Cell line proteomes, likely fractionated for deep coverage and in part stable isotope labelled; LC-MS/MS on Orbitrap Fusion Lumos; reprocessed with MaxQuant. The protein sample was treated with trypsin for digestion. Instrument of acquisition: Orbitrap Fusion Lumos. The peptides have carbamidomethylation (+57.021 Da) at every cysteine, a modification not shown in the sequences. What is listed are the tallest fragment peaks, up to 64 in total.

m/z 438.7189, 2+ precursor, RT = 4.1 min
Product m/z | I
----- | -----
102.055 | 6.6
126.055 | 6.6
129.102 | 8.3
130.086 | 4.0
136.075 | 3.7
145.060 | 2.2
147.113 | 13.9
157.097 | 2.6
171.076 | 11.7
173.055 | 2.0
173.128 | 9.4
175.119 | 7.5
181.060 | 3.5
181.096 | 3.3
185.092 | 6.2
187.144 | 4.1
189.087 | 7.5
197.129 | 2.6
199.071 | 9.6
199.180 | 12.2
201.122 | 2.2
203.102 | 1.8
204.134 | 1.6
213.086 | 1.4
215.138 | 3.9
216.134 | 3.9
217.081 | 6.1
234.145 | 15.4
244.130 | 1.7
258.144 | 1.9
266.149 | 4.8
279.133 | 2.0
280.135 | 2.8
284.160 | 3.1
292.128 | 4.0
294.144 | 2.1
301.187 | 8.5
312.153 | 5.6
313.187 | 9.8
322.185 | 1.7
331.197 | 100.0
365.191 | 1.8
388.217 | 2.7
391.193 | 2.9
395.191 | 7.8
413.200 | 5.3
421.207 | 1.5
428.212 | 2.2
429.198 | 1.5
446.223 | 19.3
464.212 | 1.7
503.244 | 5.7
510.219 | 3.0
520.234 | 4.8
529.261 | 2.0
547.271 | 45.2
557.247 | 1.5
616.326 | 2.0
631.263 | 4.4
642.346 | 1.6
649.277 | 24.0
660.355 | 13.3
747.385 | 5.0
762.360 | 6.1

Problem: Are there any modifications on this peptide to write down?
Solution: No, nothing to report.

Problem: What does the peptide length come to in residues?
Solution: A total of 8 residues.

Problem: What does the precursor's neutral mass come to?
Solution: The calculation (m/z − 1.00728) × 2 returns 875.423 Da.

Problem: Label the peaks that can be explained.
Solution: 102.055 = a1 | 129.102 = y1-18 | 130.086 = y1-17 | 147.113 = y1 | 157.097 = PS-28 internal | 173.128 = SL-28 internal | 185.092 = PS internal | 187.144 = LT-28 internal | 189.087 = a2 | 197.129 = LT-18 internal | 199.071 = b2-18 | 201.122 = SL internal | 213.086 = DP internal | 215.138 = LT internal | 216.134 = y2-18 | 217.081 = b2 | 234.145 = y2 | 312.153 = b3-18 | 313.187 = y3-18 | 331.197 = y3 | 365.191 = y7-18^2 | 413.200 = b4-18 | 428.212 = y4-18 | 429.198 = y4-17 | 446.223 = y4 | 529.261 = y5-18 | 547.271 = y5 | 642.346 = y6-18 | 660.355 = y6 | 747.385 = y7

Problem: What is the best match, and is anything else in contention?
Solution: ESLTDPSK [99%]

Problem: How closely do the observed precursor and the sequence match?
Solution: Calculated m/z: 438.7191; error: -0.4 ppm.

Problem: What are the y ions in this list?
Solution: y1, y2, y3, y4, y5, y6 and y7.

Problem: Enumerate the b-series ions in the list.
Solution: b2.

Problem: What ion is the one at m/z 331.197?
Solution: For m/z 331.197, the assignment is y3: the last 3 residues (PSK), charge 1+.